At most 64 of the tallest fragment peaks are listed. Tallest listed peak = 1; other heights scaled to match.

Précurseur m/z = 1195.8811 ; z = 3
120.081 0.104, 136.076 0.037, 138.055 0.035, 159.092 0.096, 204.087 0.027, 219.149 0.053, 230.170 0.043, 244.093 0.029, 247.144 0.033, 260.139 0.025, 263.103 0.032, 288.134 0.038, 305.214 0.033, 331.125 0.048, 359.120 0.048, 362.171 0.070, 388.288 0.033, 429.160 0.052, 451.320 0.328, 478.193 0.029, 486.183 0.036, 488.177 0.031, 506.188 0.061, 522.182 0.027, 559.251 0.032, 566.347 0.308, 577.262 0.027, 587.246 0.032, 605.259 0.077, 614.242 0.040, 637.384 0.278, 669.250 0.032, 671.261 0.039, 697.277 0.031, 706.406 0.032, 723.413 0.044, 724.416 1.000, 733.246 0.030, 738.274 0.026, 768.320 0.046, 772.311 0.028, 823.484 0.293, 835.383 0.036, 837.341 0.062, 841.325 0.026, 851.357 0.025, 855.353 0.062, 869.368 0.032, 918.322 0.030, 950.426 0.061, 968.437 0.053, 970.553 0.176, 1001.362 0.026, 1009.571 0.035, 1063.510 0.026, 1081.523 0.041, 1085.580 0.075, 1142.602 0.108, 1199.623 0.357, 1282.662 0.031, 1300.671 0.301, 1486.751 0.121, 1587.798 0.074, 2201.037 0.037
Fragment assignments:
  451.320 y1 +K[+304.2071]
  566.347 y2 +D
  637.384 y3 +A
  724.416 y4 +S
  823.484 y5 +V
  970.553 y6 +F
  1085.580 y7 +D
  1142.602 y8 +G
  1199.623 y9 +G
  1300.671 y10 +T
  1486.751 y11 +W
  1587.798 y12 +T
  2201.037 y18
  247.144 b2 +VF
  362.171 b3 +D
  605.259 b6 +AGD
  768.320 b7 +Y
  855.353 b8 +S
  968.437 b9 +L
  1081.523 b10 +L
  706.406 y4-H2O
  1282.662 y10-H2O
  587.246 b6-H2O
  837.341 b8-H2O
  950.426 b9-H2O
  1063.510 b10-H2O
  219.149 a2
  577.262 a6
  244.093 int. DAG
  260.139 int. TW-CO
  263.103 int. FD
  288.134 int. TW
  331.125 int. TGGD
  359.120 int. DAGD
  429.160 int. PSED
  486.183 int. PSEDG
  614.242 int. PSEDGQ
  120.081 immonium F
  136.076 immonium Y
  159.092 immonium W
  305.214 intact tag
Likeliest peptide: VFDAGDYSLLC[+57.0215]SGPSEDGQTWTGGDFVSADK[+304.2071]
Probability: 0.99
Mods: carbamidomethylation on C11 and a TMTpro tag on K31 | Monoisotopic mass: 3584.6214 Da | Error: +0.0 ppm | Bonds covered: 20 of 30 | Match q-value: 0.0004 | Protein: WD repeat-containing protein 7 (Wdr7, Q9ERH3) | Location: 240-270

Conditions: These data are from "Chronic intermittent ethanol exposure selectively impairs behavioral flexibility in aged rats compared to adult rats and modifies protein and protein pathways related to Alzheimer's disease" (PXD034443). The specimen is from Rattus norvegicus. Experimental condition: material: hippocampus; time: young adult (8 weeks old at start); tmt mix: ethanol gavage and water gavage rats; fraction: 15. Protein cleavage by trypsin. Measured on Q Exactive HF.